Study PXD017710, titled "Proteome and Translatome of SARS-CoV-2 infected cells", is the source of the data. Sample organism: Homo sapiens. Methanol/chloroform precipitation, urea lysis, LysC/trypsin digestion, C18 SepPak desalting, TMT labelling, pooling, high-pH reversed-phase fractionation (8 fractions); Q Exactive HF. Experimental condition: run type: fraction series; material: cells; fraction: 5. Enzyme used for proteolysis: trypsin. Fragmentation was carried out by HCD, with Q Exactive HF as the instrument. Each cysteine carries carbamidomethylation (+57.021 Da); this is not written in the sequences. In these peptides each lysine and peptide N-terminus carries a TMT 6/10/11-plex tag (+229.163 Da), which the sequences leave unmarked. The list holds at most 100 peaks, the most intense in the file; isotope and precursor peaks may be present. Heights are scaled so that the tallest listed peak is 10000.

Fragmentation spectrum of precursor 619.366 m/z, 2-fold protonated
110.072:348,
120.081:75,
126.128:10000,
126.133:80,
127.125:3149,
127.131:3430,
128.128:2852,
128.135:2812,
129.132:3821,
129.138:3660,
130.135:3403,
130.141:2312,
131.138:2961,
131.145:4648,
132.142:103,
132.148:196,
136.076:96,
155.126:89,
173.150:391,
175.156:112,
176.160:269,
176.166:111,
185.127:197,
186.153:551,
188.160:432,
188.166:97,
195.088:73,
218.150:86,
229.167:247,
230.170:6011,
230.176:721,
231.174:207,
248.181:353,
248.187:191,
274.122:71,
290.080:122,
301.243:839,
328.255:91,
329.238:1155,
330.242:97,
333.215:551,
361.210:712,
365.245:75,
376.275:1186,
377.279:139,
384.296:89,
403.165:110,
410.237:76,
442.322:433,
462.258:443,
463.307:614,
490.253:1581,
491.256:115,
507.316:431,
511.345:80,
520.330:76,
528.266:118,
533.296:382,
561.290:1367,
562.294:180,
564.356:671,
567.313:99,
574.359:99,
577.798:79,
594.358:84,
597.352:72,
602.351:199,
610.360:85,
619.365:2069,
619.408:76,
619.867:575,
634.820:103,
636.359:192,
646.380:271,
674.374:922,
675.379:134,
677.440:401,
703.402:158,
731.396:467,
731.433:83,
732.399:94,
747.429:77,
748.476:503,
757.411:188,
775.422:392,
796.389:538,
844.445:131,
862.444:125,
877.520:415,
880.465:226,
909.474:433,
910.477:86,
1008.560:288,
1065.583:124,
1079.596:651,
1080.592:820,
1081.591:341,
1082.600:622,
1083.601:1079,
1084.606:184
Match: MEALTSK
Confidence: 99%
Close rivals: none found
Molecular formula: C48[13C]8H98N10[15N]2O16S
Intensity explained: 80%
Bond coverage: 6 of 6
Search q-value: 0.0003
Protein match: Prolyl 4-hydroxylase subunit alpha-2 (P4HA2, O15460)
Protein positions: 65-71
Taxon: Homo sapiens
Measured neutral mass: 1236.717 Da
Ions assigned: y1 = 376.275; y2 = 463.307; y3 = 564.356; y4 = 677.440; y5 = 748.476; y6 = 877.520; b1 = 361.210; b2 = 490.253; b3 = 561.290; b4 = 674.374; b5 = 775.422; b5-H2O = 757.411; b6-H2O = 844.445; a1 = 333.215; a2 = 462.258; a3 = 533.296; a4 = 646.380; a5 = 747.429; precursor-H2O++ = 610.360; precursor++ = 619.365; cleaved tag = 230.170; tag reporter = 126.128; tag reporter = 126.133; tag reporter = 127.125; tag reporter = 127.131; tag reporter = 128.128; tag reporter = 128.135; tag reporter = 129.132; tag reporter = 129.138; tag reporter = 130.135; tag reporter = 130.141; tag reporter = 131.138; tag reporter = 131.145; tag reporter isotope = 132.142; tag reporter isotope = 132.148; cleaved tag isotope = 231.174; y1 isotope = 377.279; b2 isotope = 491.256; b3 isotope = 562.294; precursor++ isotope = 619.867; b4 isotope = 675.379